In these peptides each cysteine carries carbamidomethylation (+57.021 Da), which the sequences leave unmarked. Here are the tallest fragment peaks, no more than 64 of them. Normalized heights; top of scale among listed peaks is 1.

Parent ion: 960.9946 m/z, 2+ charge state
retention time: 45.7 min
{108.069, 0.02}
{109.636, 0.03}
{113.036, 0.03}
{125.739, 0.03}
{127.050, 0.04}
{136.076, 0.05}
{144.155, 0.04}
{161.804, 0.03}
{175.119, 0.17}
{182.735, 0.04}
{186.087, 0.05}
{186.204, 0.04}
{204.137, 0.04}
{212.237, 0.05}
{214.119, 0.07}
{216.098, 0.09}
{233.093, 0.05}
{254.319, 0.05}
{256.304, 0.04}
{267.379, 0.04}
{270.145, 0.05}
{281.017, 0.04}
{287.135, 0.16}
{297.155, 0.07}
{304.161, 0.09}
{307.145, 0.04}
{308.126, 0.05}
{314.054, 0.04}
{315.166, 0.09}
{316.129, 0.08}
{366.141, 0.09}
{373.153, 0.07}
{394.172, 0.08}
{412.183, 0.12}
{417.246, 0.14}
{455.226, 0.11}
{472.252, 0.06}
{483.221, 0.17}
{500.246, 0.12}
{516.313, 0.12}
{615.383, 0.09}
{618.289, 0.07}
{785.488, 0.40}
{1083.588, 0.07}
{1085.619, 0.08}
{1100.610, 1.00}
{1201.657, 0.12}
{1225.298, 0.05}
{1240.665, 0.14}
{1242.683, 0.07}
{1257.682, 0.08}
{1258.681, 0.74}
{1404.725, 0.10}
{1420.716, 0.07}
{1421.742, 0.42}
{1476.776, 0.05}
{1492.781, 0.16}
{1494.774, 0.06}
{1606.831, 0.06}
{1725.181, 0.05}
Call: GGVTNAYGTPW[Dioxidation]GLVVLER
Posterior probability: 0.90
Mods: dioxidation on W11
Formula: C86H133N23O27
Explained intensity: 75%
Backbone bonds with an ion: 13 of 17
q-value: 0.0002
Precursor neutral mass: 1919.975 Da
Order taken from the database: G1-V3, P10-W11, G12-L13
Peak assignments: 1100.610: y9; 1258.681: y11; 1421.742: y12; 785.488: y7; 175.119: y1; 483.221: b6-NH3; 287.135: y2-NH3; 1492.781: y13; 417.246: y3; 1240.665: y11-H2O; 500.246: b6; 412.183: b5-NH3; 1201.657: y10; 516.313: y4; 1404.725: y12-NH3; 304.161: y2; 216.098: internal TN; 315.166: b4; 615.383: y5; 316.129: internal PW[Dioxidation]; 214.119: b3; 1083.588: y9-NH3; 297.155: b4-H2O; 373.153: internal PW[Dioxidation]G; 1606.831: y14; 472.252: a6; 136.076: Y immonium; 186.087: internal NA

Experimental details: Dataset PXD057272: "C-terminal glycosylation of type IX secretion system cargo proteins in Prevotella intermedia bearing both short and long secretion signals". Sample: Prevotella intermedia ATCC 25611 = DSM 20706. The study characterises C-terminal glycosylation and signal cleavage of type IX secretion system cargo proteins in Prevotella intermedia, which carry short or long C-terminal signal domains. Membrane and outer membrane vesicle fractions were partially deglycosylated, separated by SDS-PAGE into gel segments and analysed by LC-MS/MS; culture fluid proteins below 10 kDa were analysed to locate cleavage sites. Sample details: strain: ATCC 25611; medium: brain-heart infusion and tryptic soy broth with hemin, vitamin K and cysteine; time: 24 h growth. Proteolytic enzyme: trypsin. Mass spectrometer used: Orbitrap Fusion Lumos.